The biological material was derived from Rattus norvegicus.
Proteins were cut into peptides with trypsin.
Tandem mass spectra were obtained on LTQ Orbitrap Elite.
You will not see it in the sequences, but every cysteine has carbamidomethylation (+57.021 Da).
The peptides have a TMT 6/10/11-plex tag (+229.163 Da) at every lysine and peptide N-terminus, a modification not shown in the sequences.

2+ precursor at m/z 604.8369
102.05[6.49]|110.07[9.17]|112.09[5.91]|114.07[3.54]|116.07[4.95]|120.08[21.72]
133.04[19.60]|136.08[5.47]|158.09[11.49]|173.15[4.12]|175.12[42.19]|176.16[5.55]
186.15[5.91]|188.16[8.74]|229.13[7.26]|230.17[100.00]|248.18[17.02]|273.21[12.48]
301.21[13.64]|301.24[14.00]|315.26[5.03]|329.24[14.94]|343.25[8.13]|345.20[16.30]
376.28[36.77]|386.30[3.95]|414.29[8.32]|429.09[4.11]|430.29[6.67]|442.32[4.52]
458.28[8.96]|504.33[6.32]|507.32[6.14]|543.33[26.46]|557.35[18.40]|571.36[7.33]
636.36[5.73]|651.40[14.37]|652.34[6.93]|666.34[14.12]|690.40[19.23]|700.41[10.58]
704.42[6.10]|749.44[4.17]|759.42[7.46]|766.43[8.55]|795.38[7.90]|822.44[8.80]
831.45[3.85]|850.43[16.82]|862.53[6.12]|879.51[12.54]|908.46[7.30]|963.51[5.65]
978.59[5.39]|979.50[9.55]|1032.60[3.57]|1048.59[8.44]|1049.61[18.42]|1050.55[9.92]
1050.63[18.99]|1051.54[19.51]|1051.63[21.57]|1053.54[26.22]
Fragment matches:
- y1+, 175.12
- y5+, 666.34
- y6+, 795.38
- y7+, 908.46
- b1+, 301.21
- b2+, 414.29
- b3+, 543.33
- b4+, 690.40
- b5+, 850.43
- b6+, 963.51
- y1-NH3+, 158.09
- y2-NH3+, 229.13
- a1+, 273.21
- a2+, 386.30
- a5+, 822.44
- imm(E), 102.05
- imm(R-NH3), 112.09
- imm(F), 120.08
- imm(C(cam)), 133.04
- tag ion, 230.17
Candidate: AIEFCIAR 99%
Formula: C51[13C]4H90N13[15N]O14S | Calculated mass: 1207.6586 Da | Precursor error: +0.5 ppm | Matched intensity: 44% | Bonds covered: 7 of 7 | Protein match: Tripeptidyl-peptidase 2 (Tpp2, Q64560) | Protein's organism: Rattus norvegicus | Neutral mass: 1207.659 Da